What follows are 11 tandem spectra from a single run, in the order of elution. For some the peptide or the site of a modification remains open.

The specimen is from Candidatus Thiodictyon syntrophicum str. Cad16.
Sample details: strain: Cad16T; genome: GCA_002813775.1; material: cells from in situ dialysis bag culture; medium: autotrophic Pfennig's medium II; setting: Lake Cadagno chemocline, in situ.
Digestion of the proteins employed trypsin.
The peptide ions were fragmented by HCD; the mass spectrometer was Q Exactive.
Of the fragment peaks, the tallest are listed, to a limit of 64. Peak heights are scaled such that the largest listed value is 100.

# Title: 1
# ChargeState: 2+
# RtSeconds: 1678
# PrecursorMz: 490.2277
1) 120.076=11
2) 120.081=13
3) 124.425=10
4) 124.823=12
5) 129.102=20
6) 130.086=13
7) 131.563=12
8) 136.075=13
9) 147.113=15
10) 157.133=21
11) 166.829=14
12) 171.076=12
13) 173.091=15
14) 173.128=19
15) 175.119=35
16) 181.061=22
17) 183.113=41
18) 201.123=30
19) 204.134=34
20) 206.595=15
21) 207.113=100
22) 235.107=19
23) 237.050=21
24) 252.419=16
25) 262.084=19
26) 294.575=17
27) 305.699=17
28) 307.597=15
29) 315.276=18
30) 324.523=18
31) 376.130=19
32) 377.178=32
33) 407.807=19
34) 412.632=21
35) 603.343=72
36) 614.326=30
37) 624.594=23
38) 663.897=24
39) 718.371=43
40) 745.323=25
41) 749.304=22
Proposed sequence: NM(ox)DILSDR
ID confidence: toss-up
Close rivals: -
Precursor neutral mass: 978.441 Da
Assigned peaks: 175.119: y1 | 262.084: b2 | 377.178: y3 | 603.343: y5 | 718.371: y6

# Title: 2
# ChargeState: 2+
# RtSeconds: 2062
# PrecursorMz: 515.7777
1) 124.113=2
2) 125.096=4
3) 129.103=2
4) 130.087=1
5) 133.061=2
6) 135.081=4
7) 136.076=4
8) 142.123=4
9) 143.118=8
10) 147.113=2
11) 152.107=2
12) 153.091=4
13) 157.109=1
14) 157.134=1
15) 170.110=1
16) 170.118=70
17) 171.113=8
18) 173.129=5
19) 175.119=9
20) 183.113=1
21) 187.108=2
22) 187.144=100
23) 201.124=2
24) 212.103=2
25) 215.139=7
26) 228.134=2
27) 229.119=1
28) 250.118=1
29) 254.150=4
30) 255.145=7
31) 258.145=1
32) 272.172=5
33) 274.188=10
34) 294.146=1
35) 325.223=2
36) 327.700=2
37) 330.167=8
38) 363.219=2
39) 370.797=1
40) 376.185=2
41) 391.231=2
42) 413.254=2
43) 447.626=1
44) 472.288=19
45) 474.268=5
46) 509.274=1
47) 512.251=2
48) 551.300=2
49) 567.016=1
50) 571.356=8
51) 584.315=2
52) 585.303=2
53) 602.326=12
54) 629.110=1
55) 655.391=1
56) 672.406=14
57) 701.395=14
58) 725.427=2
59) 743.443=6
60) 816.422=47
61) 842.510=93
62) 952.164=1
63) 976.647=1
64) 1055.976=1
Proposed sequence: TIDVQAEVR
ID confidence: very likely
Close rivals: -
Theoretical neutral mass: 1029.5455 Da
Precursor neutral mass: 1029.541 Da
Order not fixed by the main ion series: T1-I2, A6-E7
Assigned peaks: 157.109: y1-H2O | 175.119: y1 | 187.144: a2 | 215.139: b2 | 274.188: y2 | 330.167: b3 | 474.268: y4 | 584.315: y5-H2O | 585.303: y5-NH3 | 602.326: y5 | 701.395: y6 | 816.422: y7

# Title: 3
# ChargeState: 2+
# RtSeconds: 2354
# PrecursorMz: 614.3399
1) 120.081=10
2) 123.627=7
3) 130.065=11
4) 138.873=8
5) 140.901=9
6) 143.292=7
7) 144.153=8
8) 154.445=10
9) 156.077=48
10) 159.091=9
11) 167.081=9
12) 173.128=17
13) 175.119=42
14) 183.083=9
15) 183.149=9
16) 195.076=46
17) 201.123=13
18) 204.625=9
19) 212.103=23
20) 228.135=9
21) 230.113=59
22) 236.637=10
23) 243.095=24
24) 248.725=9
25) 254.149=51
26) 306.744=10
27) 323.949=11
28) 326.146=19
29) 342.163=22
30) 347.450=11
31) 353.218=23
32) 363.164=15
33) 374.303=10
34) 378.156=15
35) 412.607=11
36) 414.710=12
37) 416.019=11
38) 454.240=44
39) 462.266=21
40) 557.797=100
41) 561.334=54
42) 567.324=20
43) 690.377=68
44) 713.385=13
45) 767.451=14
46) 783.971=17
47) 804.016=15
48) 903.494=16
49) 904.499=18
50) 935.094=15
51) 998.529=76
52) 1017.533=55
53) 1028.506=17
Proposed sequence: IPNNVEVSVTR
ID confidence: near certain
Close rivals: -
Theoretical neutral mass: 1226.6619 Da
Precursor neutral mass: 1226.665 Da
Order not fixed by the main ion series: N4-V5, S8-T10
Assigned peaks: 175.119: y1 | 183.149: a2 | 326.146: internal-PNN | 462.266: y4 | 557.797: y10 2+ | 561.334: y5 | 690.377: y6 | 903.494: y8 | 904.499: y8 isotope | 1017.533: y9

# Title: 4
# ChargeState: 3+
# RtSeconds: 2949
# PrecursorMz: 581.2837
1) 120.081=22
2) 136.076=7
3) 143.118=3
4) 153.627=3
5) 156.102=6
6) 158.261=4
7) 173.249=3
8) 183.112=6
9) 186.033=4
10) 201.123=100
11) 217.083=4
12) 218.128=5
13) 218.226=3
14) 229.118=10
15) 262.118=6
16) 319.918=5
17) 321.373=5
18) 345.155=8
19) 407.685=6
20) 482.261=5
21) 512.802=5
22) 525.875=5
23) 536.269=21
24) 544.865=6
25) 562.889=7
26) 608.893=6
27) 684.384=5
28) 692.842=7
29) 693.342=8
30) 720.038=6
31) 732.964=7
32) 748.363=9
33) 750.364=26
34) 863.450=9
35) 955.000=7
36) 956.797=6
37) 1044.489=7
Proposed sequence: DIEGGFLM(ox)LGSQHGHK
ID confidence: very likely
Close rivals: -
Theoretical neutral mass: 1740.8254 Da
Precursor neutral mass: 1740.829 Da
Order not fixed by the main ion series: D1-I2, G4-M8, S11-K16
Assigned peaks: 120.081: imm. F | 201.123: a2 | 229.118: b2 | 262.118: internal-GGF | 692.842: y13 2+ | 693.342: y6 | 748.363: y14-H2O 2+ | 750.364: y7 | 863.450: y8

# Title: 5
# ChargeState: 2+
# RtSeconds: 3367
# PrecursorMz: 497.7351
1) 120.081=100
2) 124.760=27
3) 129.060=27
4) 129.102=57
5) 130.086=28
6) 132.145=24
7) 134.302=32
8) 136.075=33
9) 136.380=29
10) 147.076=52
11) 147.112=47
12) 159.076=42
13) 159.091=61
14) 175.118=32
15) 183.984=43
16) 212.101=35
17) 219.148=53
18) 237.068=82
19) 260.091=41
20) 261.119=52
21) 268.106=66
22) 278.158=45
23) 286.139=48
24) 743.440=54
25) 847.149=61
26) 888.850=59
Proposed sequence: no confident match
Precursor neutral mass: 993.456 Da

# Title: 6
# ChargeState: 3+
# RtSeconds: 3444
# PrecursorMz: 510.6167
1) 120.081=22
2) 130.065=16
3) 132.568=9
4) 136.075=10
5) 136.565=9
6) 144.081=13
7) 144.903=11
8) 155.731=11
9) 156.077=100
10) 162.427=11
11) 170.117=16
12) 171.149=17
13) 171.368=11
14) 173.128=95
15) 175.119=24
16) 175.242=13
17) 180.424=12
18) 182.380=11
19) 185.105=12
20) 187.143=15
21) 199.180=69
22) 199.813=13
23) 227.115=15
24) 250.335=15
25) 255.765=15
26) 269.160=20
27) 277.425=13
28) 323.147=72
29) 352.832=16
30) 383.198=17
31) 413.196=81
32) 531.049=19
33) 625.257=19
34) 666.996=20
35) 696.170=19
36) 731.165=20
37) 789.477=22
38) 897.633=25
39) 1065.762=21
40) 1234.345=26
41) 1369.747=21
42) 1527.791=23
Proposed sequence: not identified
Precursor neutral mass: 1528.828 Da

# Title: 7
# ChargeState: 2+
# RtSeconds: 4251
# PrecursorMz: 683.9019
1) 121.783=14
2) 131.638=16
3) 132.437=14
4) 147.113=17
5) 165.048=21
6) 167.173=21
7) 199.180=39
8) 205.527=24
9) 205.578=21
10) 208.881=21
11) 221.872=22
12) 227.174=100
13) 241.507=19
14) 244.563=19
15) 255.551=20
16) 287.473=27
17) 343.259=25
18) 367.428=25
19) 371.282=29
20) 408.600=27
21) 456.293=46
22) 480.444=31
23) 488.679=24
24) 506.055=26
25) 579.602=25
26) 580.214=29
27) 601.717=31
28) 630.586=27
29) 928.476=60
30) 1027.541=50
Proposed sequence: IIIVEDEVPLAR
ID confidence: very likely
Close rivals: -
Theoretical neutral mass: 1365.7868 Da
Precursor neutral mass: 1365.789 Da
Order not fixed by the main ion series: E5-V8, P9-R12
Assigned peaks: 199.180: a2 | 227.174: b2 | 456.293: y4 | 928.476: y8 | 1027.541: y9

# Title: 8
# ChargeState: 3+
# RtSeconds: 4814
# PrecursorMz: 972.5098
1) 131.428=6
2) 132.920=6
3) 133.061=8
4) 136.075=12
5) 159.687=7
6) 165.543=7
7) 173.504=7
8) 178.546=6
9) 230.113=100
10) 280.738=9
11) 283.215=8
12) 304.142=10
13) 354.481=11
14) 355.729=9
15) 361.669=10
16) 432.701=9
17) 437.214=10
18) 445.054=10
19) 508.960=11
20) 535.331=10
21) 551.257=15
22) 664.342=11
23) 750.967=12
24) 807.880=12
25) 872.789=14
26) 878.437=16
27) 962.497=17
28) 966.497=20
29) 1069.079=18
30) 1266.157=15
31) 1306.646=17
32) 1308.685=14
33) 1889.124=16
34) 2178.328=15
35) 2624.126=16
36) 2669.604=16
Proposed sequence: not identified
Precursor neutral mass: 2914.508 Da

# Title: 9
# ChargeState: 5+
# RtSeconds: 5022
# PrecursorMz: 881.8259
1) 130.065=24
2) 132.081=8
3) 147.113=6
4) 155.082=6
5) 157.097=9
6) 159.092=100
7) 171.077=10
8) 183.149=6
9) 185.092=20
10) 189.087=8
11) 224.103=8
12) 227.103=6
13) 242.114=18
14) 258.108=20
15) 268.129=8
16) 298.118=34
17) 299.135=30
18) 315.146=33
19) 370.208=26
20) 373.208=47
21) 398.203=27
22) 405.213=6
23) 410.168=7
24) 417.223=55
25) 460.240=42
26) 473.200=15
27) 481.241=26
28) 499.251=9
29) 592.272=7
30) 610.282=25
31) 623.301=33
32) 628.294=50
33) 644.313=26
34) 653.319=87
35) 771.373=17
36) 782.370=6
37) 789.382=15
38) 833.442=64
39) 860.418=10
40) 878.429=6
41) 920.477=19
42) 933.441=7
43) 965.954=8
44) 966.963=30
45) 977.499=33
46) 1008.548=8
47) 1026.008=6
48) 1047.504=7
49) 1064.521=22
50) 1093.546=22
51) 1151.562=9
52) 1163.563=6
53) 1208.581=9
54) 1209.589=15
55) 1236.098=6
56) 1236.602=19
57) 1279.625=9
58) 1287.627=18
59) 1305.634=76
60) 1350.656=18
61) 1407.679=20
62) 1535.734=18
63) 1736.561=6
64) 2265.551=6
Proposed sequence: no confident match
Precursor neutral mass: 4404.093 Da

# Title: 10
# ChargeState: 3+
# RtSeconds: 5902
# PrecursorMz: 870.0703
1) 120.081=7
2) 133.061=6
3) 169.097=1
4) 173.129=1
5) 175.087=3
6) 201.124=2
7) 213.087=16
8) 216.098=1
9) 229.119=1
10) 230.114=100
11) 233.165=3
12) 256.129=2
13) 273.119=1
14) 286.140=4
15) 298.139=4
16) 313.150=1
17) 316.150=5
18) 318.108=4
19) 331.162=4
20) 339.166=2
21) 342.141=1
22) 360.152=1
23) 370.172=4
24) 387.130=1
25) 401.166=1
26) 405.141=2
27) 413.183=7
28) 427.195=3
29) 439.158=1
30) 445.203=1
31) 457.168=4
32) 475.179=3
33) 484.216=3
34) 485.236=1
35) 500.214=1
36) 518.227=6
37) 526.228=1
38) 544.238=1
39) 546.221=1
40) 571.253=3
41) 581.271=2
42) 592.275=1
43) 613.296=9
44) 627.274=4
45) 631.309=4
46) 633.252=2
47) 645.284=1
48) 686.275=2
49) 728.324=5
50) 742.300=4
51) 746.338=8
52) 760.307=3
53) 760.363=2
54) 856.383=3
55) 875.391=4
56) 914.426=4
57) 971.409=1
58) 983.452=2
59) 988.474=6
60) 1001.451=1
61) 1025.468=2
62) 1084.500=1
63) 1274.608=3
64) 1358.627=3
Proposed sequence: no confident match
Precursor neutral mass: 2607.189 Da

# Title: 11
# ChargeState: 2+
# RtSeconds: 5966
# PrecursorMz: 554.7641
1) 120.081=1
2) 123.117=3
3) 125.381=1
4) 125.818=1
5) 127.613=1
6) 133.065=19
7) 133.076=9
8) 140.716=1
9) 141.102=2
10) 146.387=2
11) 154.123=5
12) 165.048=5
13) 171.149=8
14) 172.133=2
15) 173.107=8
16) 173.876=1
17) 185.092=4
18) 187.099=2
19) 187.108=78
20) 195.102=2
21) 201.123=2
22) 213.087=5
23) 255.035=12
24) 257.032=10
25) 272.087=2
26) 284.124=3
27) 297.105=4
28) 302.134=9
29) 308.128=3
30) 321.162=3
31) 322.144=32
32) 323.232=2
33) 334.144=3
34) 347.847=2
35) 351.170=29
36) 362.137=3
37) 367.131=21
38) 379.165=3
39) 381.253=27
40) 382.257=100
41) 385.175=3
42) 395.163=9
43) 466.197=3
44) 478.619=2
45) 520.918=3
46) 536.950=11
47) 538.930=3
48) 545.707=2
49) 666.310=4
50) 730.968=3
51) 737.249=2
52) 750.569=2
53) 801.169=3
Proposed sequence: none found
Precursor neutral mass: 1107.514 Da